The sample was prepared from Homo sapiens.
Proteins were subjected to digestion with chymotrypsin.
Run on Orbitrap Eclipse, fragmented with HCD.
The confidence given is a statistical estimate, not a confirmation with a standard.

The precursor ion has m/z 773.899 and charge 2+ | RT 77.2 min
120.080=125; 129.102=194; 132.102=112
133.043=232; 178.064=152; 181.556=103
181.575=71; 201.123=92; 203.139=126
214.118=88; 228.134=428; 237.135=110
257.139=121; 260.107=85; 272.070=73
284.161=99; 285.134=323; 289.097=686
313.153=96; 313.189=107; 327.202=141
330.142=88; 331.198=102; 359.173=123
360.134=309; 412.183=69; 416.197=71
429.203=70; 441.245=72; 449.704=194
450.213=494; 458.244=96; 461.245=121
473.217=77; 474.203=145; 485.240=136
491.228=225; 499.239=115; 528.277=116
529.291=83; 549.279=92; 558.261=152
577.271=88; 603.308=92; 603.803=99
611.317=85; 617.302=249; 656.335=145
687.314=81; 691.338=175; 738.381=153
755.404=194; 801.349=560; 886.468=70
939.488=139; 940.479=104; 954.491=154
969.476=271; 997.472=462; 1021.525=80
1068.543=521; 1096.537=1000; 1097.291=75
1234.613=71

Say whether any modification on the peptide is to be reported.
Yes. Mods: carbamidomethylation on C11.

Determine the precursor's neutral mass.
Computed: 1545.783 Da. Method: (m/z − 1.00728) × 2.

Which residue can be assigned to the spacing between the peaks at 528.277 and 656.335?
The residue matching the gap of 128.058 is glutamine (Q), residue mass 128.059.

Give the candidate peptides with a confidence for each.
LNVNSQVTTVC(cam)QAL (prob. 99%)

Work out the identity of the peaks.
- 132.102: y1
- 133.043: immonium C(cam)
- 203.139: y2
- 228.134: b2
- 313.189: y3-H2O
- 327.202: b3
- 330.142: int. NSQ
- 331.198: y3
- 360.134: int. C(cam)QA
- 441.245: b4
- 473.217: y4-H2O
- 474.203: y4-NH3
- 491.228: y4
- 528.277: b5
- 656.335: b6
- 691.338: y6
- 738.381: b7-NH3
- 755.404: b7
- 939.488: b9-H2O
- 940.479: b9-NH3

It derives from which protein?
Palmitoyl-protein thioesterase 1 (PPT1, P50897), residues 86 to 99.